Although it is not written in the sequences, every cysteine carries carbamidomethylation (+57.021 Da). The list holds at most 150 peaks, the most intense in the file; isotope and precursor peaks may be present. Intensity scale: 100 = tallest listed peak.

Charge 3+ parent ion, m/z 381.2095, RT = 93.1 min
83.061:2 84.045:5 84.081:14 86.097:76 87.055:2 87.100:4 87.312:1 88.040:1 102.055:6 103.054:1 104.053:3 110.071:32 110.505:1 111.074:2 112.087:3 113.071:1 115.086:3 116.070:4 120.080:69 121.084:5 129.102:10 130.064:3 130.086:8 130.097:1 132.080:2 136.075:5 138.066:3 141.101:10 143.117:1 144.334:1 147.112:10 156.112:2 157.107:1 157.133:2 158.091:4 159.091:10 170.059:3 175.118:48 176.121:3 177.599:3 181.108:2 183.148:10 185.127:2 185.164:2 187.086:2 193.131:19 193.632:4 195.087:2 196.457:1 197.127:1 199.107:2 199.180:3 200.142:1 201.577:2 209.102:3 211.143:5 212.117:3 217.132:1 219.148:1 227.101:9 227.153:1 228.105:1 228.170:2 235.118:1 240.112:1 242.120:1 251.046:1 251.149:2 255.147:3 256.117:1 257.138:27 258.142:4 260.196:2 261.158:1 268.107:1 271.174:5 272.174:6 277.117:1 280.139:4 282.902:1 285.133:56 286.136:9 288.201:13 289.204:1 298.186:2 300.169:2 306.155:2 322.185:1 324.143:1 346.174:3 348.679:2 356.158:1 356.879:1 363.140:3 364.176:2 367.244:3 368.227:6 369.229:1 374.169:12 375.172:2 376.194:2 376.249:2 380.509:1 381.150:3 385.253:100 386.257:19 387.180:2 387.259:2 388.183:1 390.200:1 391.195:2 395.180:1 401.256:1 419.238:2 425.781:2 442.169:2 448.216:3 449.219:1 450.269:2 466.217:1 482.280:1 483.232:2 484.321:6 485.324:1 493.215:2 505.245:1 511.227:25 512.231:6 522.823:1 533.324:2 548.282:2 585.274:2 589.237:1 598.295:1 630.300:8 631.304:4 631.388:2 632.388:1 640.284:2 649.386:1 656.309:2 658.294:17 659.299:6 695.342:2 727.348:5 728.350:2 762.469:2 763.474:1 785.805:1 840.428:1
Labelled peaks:
y1	175.118
y2	288.201
y3	385.253
y3^2+	193.131
y4	484.321
y5	631.388
b2	285.133
b4	511.227
b4^2+	256.117
b5	658.294
y1-18	157.107
y1-17	158.091
y2-17	271.174
y3-18	367.244
y3-17	368.227
b3-18	364.176
b4-18	493.215
b5-18	640.284
a2	257.138
a4	483.232
a5	630.300
int. PL-28	183.148
int. VP	197.127
int. PE-28	199.107
int. PL	211.143
int. PE	227.101
int. EF	277.117
int. FPE-18	356.158
int. FPE	374.169
imm(E-18)	84.045
imm(L/I)	86.097
imm(E)	102.055
imm(H)	110.071
imm(R-17)	112.087
imm(F)	120.080
imm(L/I) 13C	87.100
imm(H) 13C	111.074
imm(F) 13C	121.084
y1 13C	176.121
y3^2+ 13C	193.632
int. PE 13C	228.105
a2 13C	258.142
b2 13C	286.136
y2 13C	289.204
y3-17 13C	369.229
int. FPE 13C	375.172
y3 13C	386.257
y3 13C2	387.259
y4 13C	485.324
b4 13C	512.231
a5 13C	631.304
y5 13C	632.388
b5 13C	659.299
Interpretation: HFPEFVPLR
Est. probability: 0.99
Modifications: none | Calculated monoisotopic mass: 1140.6080 Da | Share of listed intensity explained: 73% | Bond coverage: 6 of 8 | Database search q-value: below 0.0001 | Protein's organism: Sparus aurata | Measured neutral mass: 1140.607 Da

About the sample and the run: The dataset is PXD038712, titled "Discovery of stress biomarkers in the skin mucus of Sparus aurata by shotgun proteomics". Sample source (organism): Sparus aurata. Proteolysis: trypsin. For these measurements the instrument was Q Exactive.